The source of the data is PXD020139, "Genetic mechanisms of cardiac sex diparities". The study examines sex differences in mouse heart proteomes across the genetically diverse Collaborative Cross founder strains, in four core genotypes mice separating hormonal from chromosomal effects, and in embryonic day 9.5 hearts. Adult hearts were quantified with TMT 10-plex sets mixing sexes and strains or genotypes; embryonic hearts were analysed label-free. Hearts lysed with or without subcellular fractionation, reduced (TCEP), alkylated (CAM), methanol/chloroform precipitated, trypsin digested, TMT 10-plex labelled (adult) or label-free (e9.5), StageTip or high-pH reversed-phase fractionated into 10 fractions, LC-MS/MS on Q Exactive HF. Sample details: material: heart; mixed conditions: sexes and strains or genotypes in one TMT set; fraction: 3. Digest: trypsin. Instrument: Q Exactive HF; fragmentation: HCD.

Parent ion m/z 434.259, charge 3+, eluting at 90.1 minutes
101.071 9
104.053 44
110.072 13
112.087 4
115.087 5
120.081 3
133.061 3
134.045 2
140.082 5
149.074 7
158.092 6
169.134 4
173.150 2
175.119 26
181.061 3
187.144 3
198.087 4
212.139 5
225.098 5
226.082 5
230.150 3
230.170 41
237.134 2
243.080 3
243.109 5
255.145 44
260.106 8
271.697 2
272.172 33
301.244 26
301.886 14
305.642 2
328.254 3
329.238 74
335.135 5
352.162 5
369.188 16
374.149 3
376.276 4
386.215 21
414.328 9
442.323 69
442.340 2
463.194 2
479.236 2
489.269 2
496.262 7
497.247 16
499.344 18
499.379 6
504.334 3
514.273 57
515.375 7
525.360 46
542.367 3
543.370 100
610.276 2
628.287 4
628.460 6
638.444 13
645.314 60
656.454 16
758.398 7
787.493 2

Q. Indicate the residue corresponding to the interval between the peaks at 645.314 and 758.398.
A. Gap 113.084: leucine or isoleucine (L/I), residue mass 113.084.

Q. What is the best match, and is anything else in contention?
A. (tmt)-VITIMQNPR
Match confidence: 0.99
Next best: none close

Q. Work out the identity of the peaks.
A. imm Q at 101.07; imm M at 104.05; imm R-NH3 at 112.09; y(1)-NH3+ at 158.09; y(1)+ at 175.12; whole tag at 230.17; int QN at 243.11; y(2)-NH3+ at 255.15; int MQ at 260.11; y(2)+ at 272.17; a(1)+ at 301.24; b(1)+ at 329.24; y(3)-NH3+ at 369.19; int MQN at 374.15; y(3)+ at 386.22; a(2)+ at 414.33; b(2)+ at 442.32; y(4)-H2O+ at 496.26; y(4)-NH3+ at 497.25; y(4)+ at 514.27; a(3)+ at 515.38; b(3)-H2O+ at 525.36; b(3)+ at 543.37; y(5)-NH3+ at 628.29; a(4)+ at 628.46; b(4)-H2O+ at 638.44; y(5)+ at 645.31; b(4)+ at 656.45; y(6)+ at 758.40; b(5)+ at 787.49

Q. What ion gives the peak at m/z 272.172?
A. m/z 272.172 corresponds to y(2)+, i.e. the last 2 residues (PR), charge 1+.

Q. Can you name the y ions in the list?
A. y1, y2, y3, y4, y5 and y6.